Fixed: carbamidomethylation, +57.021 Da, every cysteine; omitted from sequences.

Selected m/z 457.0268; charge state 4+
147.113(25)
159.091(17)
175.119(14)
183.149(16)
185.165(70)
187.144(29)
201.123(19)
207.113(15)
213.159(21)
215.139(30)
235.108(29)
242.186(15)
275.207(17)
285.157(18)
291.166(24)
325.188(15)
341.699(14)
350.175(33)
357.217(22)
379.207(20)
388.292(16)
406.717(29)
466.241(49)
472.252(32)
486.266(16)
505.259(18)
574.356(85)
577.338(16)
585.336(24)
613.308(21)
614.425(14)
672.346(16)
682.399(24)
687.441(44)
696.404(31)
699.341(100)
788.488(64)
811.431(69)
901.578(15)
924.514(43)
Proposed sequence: IDTRVPIEITIGELKK (98%)
Modified residues: none
Theoretical neutral mass: 1824.0720 Da
Matched intensity: 35%
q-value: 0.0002
Marked peaks: 147.113 [y1]; 201.123 [a2]; 275.207 [y2]; 341.699 [b6^2+]; 388.292 [y3]; 472.252 [internal-DTRV]; 486.266 [b4]; 574.356 [y5]; 585.336 [b5]; 687.441 [y6]; 788.488 [y7]; 901.578 [y8]; 924.514 [b8]

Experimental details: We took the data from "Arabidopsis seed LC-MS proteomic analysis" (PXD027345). Sampled organism(s): Arabidopsis thaliana. Freeze-dried seeds extracted in Tris/sucrose/KCl/MgCl2 buffer with cycloheximide and chloramphenicol; chloroform/methanol precipitation; tryptic digest; Oasis HLB SPE cleanup; nanoAcquity 2-D UPLC coupled to Q Exactive HF. Peptides were produced with trypsin as the protease. Which instrument and fragmentation? Q Exactive HF and HCD.